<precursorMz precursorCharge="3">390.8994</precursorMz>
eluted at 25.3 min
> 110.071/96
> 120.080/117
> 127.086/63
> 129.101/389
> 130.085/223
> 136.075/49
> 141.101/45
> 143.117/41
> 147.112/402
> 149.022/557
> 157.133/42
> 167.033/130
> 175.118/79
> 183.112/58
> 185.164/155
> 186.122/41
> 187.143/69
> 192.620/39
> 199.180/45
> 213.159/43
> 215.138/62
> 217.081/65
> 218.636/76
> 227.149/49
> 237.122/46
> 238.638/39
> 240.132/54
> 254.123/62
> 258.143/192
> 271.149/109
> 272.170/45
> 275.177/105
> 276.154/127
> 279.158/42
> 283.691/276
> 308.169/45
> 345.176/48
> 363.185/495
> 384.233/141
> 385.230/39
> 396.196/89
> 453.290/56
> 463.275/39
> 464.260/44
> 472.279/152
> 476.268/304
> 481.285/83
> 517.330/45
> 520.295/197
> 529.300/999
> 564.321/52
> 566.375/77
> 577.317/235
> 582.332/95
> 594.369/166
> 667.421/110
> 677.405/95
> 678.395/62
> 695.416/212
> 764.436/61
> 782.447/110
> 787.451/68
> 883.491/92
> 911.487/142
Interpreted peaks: y1 +K = 147.112, y2 +E = 276.154, y3 +S = 363.185, y4 +L = 476.268, y4++ = 238.638, y5 +T = 577.317, y7 +PL = 787.451, y8++ +R = 472.279, y9++ +N = 529.300, b3 +LNR = 384.233, b3++ = 192.620, b4 +P = 481.285, b5 +L = 594.369, b6 +T = 695.416, y1-H2O = 129.101, y1-NH3 = 130.085, y2-H2O = 258.143, y3-H2O = 345.176, y9-H2O++ = 520.295, b4-H2O = 463.275, b4-NH3 = 464.260, b6-H2O = 677.405, b6-NH3 = 678.395, a4 = 453.290, a5 = 566.375, a6 = 667.421, internal-LT-CO = 187.143, internal-LT = 215.138, internal-SE = 217.081, internal-NR = 271.149
Best hit: LNRPLTLSEK (0.99)
Mods: none
Molecular formula: C51H91N15O16
Monoisotopic mass: 1169.6768 Da
Bonds covered: 9 of 9
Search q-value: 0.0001
Source protein: Aconitate hydratase, mitochondrial (ACO2, Q99798)
Protein positions: 59-68
Taxon: Homo sapiens
Residues the ladder does not order: none

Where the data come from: Taxon: Homo sapiens. Protease used: trypsin. Instrument: Orbitrap Fusion Lumos, HCD.